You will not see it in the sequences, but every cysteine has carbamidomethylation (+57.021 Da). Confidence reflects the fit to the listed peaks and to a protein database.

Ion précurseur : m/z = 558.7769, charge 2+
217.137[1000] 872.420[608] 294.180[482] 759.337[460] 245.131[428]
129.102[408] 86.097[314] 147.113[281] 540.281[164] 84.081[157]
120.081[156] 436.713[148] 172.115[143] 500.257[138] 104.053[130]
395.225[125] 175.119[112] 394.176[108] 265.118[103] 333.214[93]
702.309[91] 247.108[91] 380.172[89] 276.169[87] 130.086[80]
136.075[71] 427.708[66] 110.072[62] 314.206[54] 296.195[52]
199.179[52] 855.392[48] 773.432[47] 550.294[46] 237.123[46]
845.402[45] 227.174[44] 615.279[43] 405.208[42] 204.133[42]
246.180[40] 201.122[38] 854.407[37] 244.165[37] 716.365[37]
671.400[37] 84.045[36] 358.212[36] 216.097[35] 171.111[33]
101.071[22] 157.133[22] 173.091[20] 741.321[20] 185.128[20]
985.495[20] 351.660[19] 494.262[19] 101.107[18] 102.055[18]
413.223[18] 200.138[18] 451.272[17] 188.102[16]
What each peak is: 175.119 (y1), 276.169 (y2), 413.223 (y3), 500.257 (y4), 615.279 (y5), 702.309 (y6), 351.660 (y6^2+), 759.337 (y7), 380.172 (y7^2+), 872.420 (y8), 436.713 (y8^2+), 985.495 (y9), 245.131 (b2), 358.212 (b3), 741.321 (y7-H2O), 854.407 (y8-H2O), 855.392 (y8-NH3), 427.708 (y8-H2O^2+), 217.137 (a2), 171.111 (int LG), 199.179 (int IL-CO), 227.174 (int IL), 86.097 (L/I immonium), 104.053 (M immonium), 110.072 (H immonium)
Likeliest peptide: MILGSDSHTR (confidence 99%)
Calculated mass: 1115.5393 Da | Source protein: Uncharacterized protein YbhJ (ybhJ, P75764) | Taxon: Escherichia coli | Measured neutral mass: 1115.539 Da | Order not shown by the fragments: none

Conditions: Enzyme used for proteolysis: trypsin.